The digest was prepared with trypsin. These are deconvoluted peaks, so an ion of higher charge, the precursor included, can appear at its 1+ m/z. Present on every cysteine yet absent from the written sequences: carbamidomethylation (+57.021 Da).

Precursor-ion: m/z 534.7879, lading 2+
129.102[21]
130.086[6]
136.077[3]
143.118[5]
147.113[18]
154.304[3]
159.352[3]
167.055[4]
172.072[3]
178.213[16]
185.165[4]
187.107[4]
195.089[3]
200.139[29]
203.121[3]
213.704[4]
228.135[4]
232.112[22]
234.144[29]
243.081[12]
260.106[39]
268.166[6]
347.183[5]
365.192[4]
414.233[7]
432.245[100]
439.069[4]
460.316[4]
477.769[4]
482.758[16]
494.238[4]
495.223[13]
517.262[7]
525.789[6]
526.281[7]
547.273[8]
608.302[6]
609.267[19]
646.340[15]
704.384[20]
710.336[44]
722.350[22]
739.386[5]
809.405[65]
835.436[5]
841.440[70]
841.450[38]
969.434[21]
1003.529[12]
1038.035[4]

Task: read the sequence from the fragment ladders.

The precursor is at m/z 534.7879, its charge is 2+, and its neutral mass is 1067.561 Da.

y ladder as read from the C-terminus, with water plus a proton (19.018) as the base:
y1 147.113: +128.095 = K
y2 234.144: +87.031 = S
y4 460.316: +226.172 = a gap consistent with L/I + L/I
y6 704.384: +244.068 = possibly D + E (order not shown)
y7 841.440: +137.056 = H
Intact peptide (MH+) less the final y ion: 227.13 = possibly A + R, or L/I + N, or Q + V (order not shown)

b series, N-terminal end first, starting from the mass of a proton (1.007):
b2 228.135: +227.128 = possibly A + R, or L/I + N, or Q + V (order not shown)
b3 365.192: +137.057 = H
b4 494.238: +129.046 = E
b5 609.267: +115.029 = D
b6 722.350: +113.083 = L/I
b7 835.436: +113.086 = L/I
From the last b ion up to MH+ less water: 215.12 = possibly K + S (order not shown)

The steps fix [227.128]HEDLLSK, where a mass stands for residues that they leave open. L = Leu or Ile.

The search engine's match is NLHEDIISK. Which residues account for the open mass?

227.128: NL, 227.127 by calculation
Peptide mass: 1067.561 Da (calculated).

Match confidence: near certain, 99%
Annotation:
129.102 → y1-H2O
130.086 → y1-NH3
147.113 → y1
200.139 → a2
228.135 → b2
234.144 → y2
347.183 → b3-H2O
365.192 → b3
460.316 → y4
477.769 → y8++
494.238 → b4
495.223 → int(LHED)
525.789 → p-H2O++
526.281 → p-NH3++
609.267 → b5
704.384 → y6
722.350 → b6
835.436 → b7
841.440 → y7